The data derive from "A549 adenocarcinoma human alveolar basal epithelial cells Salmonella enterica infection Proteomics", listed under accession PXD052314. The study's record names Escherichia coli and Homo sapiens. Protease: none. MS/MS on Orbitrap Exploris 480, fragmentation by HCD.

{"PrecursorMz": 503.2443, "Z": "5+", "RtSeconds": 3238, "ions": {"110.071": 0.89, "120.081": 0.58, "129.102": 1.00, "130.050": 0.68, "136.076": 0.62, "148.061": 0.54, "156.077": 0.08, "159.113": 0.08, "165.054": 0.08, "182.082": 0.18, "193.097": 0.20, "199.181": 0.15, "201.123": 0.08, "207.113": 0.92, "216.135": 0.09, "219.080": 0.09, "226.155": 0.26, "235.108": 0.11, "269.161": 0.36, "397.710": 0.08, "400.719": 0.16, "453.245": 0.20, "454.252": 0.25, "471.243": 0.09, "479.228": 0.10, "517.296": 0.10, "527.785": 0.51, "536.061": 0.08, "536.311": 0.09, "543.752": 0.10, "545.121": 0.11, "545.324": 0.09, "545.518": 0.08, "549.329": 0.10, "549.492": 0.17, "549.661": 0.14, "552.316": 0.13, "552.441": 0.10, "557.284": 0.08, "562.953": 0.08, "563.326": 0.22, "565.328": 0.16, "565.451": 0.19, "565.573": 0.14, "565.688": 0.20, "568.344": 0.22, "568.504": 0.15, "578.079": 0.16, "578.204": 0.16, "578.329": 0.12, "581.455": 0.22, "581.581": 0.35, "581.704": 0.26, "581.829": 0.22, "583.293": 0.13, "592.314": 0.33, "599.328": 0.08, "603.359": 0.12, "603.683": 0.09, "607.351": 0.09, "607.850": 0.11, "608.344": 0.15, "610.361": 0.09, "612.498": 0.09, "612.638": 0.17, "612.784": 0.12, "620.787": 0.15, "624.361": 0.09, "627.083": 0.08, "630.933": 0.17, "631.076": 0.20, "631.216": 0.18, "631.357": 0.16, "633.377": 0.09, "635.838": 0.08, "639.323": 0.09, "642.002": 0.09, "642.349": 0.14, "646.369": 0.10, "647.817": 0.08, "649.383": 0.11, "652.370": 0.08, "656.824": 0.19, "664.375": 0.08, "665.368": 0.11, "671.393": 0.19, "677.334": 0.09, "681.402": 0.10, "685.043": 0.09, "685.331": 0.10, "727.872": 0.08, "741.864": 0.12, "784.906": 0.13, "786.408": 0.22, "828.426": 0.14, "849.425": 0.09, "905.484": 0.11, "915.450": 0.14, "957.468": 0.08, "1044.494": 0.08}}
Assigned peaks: y2 = 269.161 | y3+++ = 136.076 | y6++ = 397.710 | y7++ = 454.252 | y8++ = 527.785 | y9++ = 592.314 | y10++ = 656.824 | b2 = 226.155 | b6 = 608.344 | b7 = 665.368 | b8 = 828.426 | b9 = 957.468 | b10++ = 543.752 | y9-H2O++ = 583.293 | y10-H2O++ = 647.817 | Imm-H = 110.071 | Imm-F = 120.081
Best match: PKGPVEGYEENEEFLRTMHHL, firm
Mods: none; Chemical formula: C111H166N30O35S; Theoretical neutral mass: 2511.1853 Da; Explained intensity: 27%; Bonds covered: 13 of 20; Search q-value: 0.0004; Protein's organism: Homo sapiens